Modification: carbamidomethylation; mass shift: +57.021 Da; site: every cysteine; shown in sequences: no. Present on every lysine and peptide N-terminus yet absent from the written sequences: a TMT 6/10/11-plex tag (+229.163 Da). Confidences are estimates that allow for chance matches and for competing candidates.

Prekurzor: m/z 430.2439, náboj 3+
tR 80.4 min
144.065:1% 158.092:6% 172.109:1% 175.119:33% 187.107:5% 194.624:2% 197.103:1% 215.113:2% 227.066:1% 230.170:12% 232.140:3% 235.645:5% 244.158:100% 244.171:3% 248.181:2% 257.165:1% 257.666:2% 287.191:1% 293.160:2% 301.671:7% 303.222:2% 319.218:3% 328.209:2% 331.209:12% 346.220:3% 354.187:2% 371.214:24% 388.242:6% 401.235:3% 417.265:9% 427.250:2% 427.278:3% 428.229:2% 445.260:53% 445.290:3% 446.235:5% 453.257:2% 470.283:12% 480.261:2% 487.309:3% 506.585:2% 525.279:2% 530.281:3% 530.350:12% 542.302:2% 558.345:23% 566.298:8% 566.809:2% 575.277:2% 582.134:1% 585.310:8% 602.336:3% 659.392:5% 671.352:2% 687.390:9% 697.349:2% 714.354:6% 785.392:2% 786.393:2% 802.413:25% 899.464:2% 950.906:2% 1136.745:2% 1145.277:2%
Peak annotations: 175.119 [y1 +R], 388.242 [y3 +GR], 194.624 [y3^2], 487.309 [y4 +V], 244.158 [y4^2], 602.336 [y5 +D], 301.671 [y5^2], 445.260 [b2 +TN], 558.345 [b3 +L], 687.390 [b4 +E], 802.413 [b5 +D], 158.092 [y1-NH3], 371.214 [y3-NH3], 470.283 [y4-NH3], 235.645 [y4-NH3^2], 585.310 [y5-NH3], 293.160 [y5-NH3^2], 714.354 [y6-NH3], 427.250 [b2-H2O], 428.229 [b2-NH3], 785.392 [b5-NH3], 303.222 [a1], 417.265 [a2], 530.350 [a3], 659.392 [a4], 230.170 [intact tag]
Ranking:
1) TNLEDVGRR - 99%
Calculated monoisotopic mass: 1287.7098 Da | Protein match: Elongation factor Ts, mitochondrial (TSFM, P43897) | Location: 247-255 | Species: Homo sapiens | Observed mass: 1287.710 Da

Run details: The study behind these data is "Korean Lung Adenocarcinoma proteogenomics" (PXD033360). Sample organism: Homo sapiens. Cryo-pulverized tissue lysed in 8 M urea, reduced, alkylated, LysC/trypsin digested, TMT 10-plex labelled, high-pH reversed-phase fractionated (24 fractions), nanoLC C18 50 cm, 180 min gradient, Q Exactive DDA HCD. Conditions of this sample: material: lung tissue; clinical group: never-smoker lung adenocarcinoma without EGFR or ALK alteration; extract: tryptic peptides, high-pH reversed-phase fraction, global proteome; fraction: 5. Enzyme: trypsin. Instrument used: Q Exactive. Fragmentation used: HCD.